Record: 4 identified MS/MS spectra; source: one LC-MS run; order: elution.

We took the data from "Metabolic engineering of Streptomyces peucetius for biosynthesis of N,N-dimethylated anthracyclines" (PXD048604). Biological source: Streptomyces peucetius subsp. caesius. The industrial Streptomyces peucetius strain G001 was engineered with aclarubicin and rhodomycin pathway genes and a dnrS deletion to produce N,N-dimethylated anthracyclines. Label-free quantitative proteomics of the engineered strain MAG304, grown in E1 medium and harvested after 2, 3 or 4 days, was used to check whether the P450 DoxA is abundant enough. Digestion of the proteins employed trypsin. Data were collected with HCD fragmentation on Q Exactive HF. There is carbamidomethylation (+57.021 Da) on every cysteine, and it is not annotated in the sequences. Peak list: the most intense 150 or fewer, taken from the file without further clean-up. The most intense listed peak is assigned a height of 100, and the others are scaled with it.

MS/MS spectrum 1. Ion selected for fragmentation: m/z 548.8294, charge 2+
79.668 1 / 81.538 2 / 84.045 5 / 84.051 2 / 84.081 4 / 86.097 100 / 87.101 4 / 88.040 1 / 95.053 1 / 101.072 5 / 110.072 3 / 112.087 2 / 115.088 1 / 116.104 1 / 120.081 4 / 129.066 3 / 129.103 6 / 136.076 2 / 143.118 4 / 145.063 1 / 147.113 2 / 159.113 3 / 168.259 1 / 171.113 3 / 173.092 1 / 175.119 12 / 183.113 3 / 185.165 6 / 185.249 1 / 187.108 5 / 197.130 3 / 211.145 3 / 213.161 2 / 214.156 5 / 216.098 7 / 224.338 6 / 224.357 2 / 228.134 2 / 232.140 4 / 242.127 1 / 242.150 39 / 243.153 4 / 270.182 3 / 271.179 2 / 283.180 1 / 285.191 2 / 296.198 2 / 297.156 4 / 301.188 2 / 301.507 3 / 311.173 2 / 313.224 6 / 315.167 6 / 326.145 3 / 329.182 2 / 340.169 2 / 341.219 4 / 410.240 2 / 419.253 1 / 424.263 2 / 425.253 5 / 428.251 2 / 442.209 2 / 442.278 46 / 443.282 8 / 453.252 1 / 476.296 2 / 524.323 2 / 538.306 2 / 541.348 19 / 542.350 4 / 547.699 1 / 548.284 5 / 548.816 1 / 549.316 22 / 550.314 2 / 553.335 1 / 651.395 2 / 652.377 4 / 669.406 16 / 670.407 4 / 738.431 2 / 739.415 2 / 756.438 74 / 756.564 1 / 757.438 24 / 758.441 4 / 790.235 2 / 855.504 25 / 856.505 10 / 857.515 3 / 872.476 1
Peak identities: y1 +R (175.119), y2 +G (232.140), y4 +PL (442.278), y5 +V (541.348), y5++ (271.179), y6 +Q (669.406), y7 +S (756.438), y8 +V (855.504), b2 +AG (129.066), b3 +I (242.150), b4 +V (341.219), b5 +S (428.251), y4-NH3 (425.253), y5-NH3 (524.323), y6-NH3 (652.377), y7-H2O (738.431), y7-NH3 (739.415), y8-H2O++ (419.253), b5-H2O (410.240), a2 (101.072), a3 (214.156), a4 (313.224), internal GI-CO (143.118), internal VS-CO (159.113), internal GI (171.113), internal IV-CO (185.165), internal VS (187.108), internal VP (197.130), internal PL (211.145), internal IV (213.161), internal SQ (216.098), internal QV (228.134), internal GIV (270.182), internal VSQ-H2O (297.156), internal VSQ (315.167), imm(Q-NH3) (84.045), imm(L/I) (86.097), imm(R-NH3) (112.087), imm(L/I) isotope (87.101), b3 isotope (243.153), y4 isotope (443.282), y5 isotope (542.350), y6 isotope (670.407), y7 isotope (757.438), y7 2nd isotope (758.441), y8 isotope (856.505), y8 2nd isotope (857.515)
Best match: AGIVSQVPLGR (prob. 99%)
Calculated mass: 1095.6400 Da; Cleavages seen: 8 of 10; From protein: 3-oxoacyl-[acyl-carrier-protein] reductase (fabG, A0ABY6I601)

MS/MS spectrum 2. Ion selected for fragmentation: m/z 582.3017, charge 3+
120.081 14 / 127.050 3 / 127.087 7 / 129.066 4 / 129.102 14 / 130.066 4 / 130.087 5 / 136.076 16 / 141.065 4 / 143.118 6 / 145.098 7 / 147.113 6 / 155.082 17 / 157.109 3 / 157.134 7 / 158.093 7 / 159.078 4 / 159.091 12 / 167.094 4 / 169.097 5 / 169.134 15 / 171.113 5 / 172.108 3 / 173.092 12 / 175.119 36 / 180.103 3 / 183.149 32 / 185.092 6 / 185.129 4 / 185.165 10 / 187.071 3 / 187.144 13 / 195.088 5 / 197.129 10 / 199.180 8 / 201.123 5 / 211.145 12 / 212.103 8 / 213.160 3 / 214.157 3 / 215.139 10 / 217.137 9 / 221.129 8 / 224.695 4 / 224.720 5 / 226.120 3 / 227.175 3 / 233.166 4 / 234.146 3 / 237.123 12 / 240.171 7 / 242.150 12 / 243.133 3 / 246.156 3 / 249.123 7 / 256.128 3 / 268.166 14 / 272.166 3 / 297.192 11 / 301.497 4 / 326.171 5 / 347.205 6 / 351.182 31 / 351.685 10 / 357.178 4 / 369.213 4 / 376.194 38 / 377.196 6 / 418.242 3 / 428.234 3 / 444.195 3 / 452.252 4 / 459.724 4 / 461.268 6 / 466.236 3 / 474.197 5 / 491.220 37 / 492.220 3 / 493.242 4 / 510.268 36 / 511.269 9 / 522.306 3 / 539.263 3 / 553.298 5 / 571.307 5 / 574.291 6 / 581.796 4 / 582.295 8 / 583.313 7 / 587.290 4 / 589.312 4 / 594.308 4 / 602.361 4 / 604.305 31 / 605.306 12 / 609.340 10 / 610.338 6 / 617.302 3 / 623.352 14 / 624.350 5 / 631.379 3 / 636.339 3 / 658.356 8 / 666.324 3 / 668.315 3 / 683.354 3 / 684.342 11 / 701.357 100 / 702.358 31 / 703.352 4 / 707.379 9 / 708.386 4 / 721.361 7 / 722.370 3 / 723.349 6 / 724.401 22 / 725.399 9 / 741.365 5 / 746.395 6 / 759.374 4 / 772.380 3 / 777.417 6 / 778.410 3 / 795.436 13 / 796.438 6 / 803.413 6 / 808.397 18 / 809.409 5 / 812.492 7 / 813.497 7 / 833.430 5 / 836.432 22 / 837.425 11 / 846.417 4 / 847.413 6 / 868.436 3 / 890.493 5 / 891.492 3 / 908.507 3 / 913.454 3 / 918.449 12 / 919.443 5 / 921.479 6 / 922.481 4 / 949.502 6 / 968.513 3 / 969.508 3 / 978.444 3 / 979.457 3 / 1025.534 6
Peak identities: y1 +R (175.119), y3 +SN (376.194), y4 +D (491.220), y5 +L (604.305), y6 +P (701.357), y6++ (351.182), y9 +PGI (968.513), y10 +G (1025.534), b2 +AT (173.092), y1-H2O (157.109), y1-NH3 (158.093), y4-NH3 (474.197), y14-H2O++ (721.361), b2-H2O (155.082), b3-H2O (268.166), b4-H2O (369.213), b6-H2O (571.307), b8-H2O (759.374), a2 (145.098), internal GPG (212.103), internal PLD (326.171), y6++ isotope (351.685), y3 isotope (377.196), y4 isotope (492.220), y5 isotope (605.306), y6 isotope (702.358), y9 isotope (969.508)
Best match: ATLTTTMGPGIPLDSNR (prob. 99%)
Calculated mass: 1743.8825 Da; Cleavages seen: 8 of 16; From protein: Large ribosomal subunit protein uL1 (rplA, A0ABY6I9X2)
Probably co-isolated: GALLSFAEAQR/2 at m/z 581.82, with b2 (129.066), b3 (242.150), y5 (574.291), y7 (808.397), y8 (921.479)

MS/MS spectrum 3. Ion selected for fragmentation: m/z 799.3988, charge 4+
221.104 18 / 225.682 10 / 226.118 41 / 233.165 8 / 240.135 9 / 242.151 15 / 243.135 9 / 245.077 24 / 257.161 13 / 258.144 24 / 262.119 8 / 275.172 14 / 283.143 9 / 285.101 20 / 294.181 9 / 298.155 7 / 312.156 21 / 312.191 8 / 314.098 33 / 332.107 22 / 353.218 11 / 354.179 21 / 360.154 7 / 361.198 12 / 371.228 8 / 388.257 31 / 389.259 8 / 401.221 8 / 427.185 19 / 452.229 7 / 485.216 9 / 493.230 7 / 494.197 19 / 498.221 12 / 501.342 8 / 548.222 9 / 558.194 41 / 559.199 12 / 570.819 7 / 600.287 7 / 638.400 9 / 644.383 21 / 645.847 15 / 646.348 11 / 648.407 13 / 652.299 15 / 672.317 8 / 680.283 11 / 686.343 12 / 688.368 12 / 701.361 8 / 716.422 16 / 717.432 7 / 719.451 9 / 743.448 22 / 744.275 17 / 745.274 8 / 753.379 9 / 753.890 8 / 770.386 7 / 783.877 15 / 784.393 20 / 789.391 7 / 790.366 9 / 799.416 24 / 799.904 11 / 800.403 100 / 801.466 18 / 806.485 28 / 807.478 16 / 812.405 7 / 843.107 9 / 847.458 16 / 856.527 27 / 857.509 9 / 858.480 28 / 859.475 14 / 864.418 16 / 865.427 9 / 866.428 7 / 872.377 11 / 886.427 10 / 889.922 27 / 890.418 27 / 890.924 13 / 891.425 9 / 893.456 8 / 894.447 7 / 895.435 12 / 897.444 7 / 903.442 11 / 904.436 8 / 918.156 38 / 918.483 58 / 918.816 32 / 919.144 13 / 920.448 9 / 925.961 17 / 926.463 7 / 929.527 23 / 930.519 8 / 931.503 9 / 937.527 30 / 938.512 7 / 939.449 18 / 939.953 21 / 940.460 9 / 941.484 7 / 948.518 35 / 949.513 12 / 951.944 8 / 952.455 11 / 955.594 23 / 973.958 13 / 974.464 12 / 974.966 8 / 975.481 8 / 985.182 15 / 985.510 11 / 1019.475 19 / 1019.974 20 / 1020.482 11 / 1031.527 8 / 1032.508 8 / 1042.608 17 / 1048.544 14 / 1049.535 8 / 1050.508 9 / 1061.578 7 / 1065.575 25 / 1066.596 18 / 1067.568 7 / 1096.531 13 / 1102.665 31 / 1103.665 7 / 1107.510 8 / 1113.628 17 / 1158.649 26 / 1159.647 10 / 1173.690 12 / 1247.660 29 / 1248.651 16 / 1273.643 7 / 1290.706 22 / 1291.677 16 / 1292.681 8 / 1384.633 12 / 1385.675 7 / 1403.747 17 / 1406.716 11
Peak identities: y2 +QK (275.172), y3 +L (388.257), y4 +I (501.342), y5 +F (648.407), y6 +A (719.451), y7 +S (806.485), y13++ (784.393), y18++ (1048.544), b2 +HM(ox) (285.101), b5 +GTD (558.194), b6 +W (744.275), b7 +K (872.377), b8++ +I (493.230), b12 (1384.633), y2-H2O (257.161), y2-NH3 (258.144), y3-NH3 (371.228), y15-NH3++ (897.444), y16-NH3++ (925.961), y19-H2O++ (1096.531), b2-CH4SO (221.104), b5-CH4SO (494.197), b6-CH4SO (680.283), y3 isotope (389.259), b5 isotope (559.199), b6 isotope (745.274), y16-NH3++ isotope (926.463)
Best match: HM(ox)GTDWKINLDGKDFNPQQM(ox)SAFILQK (prob. 85%)
Calculated mass: 3193.5325 Da; Cleavages seen: 14 of 26

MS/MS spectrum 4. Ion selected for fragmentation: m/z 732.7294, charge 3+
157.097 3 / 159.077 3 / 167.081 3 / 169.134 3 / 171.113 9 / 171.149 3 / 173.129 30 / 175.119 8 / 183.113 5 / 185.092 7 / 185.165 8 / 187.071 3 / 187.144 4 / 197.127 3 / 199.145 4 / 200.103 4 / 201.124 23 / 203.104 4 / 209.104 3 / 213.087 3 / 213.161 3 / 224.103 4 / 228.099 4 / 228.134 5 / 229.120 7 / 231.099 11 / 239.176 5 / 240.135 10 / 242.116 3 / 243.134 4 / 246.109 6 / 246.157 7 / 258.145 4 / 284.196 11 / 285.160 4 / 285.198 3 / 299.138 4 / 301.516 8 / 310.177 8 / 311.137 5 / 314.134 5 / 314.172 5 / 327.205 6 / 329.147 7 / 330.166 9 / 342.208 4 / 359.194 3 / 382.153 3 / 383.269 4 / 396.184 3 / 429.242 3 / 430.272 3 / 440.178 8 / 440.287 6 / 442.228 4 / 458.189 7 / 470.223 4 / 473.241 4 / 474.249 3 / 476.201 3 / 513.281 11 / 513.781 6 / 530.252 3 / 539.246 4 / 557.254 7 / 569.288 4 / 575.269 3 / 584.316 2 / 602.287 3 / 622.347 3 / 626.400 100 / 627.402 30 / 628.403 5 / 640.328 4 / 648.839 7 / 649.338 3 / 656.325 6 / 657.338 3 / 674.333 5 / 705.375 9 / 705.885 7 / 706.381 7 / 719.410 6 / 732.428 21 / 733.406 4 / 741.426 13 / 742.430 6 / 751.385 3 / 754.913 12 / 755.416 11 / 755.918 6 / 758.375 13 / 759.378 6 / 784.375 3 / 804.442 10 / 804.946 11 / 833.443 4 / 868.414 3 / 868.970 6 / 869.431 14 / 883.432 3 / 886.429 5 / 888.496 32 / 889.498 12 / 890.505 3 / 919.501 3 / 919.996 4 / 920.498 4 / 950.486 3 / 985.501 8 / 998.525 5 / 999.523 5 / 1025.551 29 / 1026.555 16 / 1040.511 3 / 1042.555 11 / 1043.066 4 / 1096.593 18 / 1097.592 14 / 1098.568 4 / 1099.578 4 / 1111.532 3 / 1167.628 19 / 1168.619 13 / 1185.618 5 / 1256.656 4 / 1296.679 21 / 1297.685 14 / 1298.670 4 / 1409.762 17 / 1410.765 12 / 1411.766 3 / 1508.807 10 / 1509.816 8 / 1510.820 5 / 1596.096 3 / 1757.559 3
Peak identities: y1 +R (175.119), y2 +A (246.157), y4 +AI (430.272), y6 +PV (626.400), y7 +D (741.426), y8 +F (888.496), y9 +H (1025.551), y9++ (513.281), y10 +A (1096.593), y11 +A (1167.628), y11++ (584.316), y12 +E (1296.679), y12++ (648.839), y13 +I (1409.762), y13++ (705.375), y14 +V (1508.807), y14++ (754.913), y15++ +V (804.442), y16++ +E (868.970), y17++ +T (919.501), y19++ +GT (998.525), b2 +IS (201.124), b3 +G (258.145), b4 +T (359.194), y12-NH3++ (640.328), b2-H2O (183.113), b3-H2O (240.135), b5-H2O (442.228), a2 (173.129), internal GT (159.077), internal PV-CO (169.134), internal VA (171.113), internal VV-CO (171.149), internal DP-CO (185.092), internal VI-CO (185.165), internal PV (197.127), internal VV (199.145), internal TT (203.104), internal AH (209.104), internal DP (213.087), internal VI (213.161), internal SGT-H2O (228.099), internal EV (229.120), internal TE (231.099), internal IE (243.134), internal SGT (246.109), internal VAI (284.196), internal IEA (314.172), internal TEV (330.166), internal VAI isotope (285.198), y9++ isotope (513.781), y6 isotope (627.402), y6 2nd isotope (628.403), y12++ isotope (649.338), y7 isotope (742.430), y14++ isotope (755.416), y14++ 2nd isotope (755.918), y15++ isotope (804.946), y8 isotope (889.498), y8 2nd isotope (890.505), y17++ isotope (919.996), y17++ 2nd isotope (920.498), y9 isotope (1026.555), y10 isotope (1097.592), y12 isotope (1297.685), y13 isotope (1410.765), y13 2nd isotope (1411.766), y14 isotope (1509.816), y14 2nd isotope (1510.820)
Best match: ISGTTEVVIEAAHFDPVAIAR (prob. 99%)
Calculated mass: 2195.1586 Da; Cleavages seen: 17 of 20